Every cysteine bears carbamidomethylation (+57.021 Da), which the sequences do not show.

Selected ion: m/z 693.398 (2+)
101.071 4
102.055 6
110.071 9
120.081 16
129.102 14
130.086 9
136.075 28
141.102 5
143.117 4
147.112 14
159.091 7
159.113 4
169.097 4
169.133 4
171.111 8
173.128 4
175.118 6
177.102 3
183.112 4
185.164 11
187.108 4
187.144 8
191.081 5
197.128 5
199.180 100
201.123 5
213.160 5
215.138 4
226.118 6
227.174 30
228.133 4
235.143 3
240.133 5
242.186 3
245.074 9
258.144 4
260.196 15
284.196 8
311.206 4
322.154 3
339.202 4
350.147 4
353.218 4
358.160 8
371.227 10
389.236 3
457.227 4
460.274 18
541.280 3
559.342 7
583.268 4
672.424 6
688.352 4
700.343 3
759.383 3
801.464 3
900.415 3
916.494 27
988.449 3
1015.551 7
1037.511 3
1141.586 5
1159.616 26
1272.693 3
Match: ILGSVDELIGELK
Confidence: very high
Modified residues: none; Chemical formula: C62H108N14O21; Monoisotopic mass: 1384.7813 Da; Matched intensity: 61%; Backbone bonds with an ion: 11 of 12; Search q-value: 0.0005; Protein: Probable electron transfer flavoprotein subunit beta (DASC09_046680, A0AAV5QRD1); Protein positions: 245-257; Neutral mass: 1384.781 Da
Ions assigned: {"y1": 147.112, "y2": 260.196, "y3": 389.236, "y5": 559.342, "y6": 672.424, "y7": 801.464, "y8": 916.494, "y11": 1159.616, "y12": 1272.693, "b2": 227.174, "b3": 284.196, "b4": 371.227, "y1-H2O": 129.102, "y1-NH3": 130.086, "y2-H2O": 242.186, "b4-H2O": 353.218, "a2": 199.180, "internal-LG-CO": 143.117, "internal-SV-CO": 159.113, "internal-SV-H2O": 169.097, "internal-LG": 171.111, "internal-SV": 187.108, "internal-LGS-H2O": 240.133, "internal-DE": 245.074, "internal-LGS": 258.144, "internal-DEL": 358.160, "internal-VDEL": 457.227, "imm. E": 102.055}

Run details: The sample under study is from Saccharomycopsis capsularis. The sample: strain: Y-17639; genotype: wild type; material: cells; medium: YM agar; time: 24 days; condition: sporulation. Proteins were subjected to digestion with trypsin. Spectra were acquired on Q Exactive. Processing: isotope clusters collapsed and converted to charge 1; other peaks left as measured.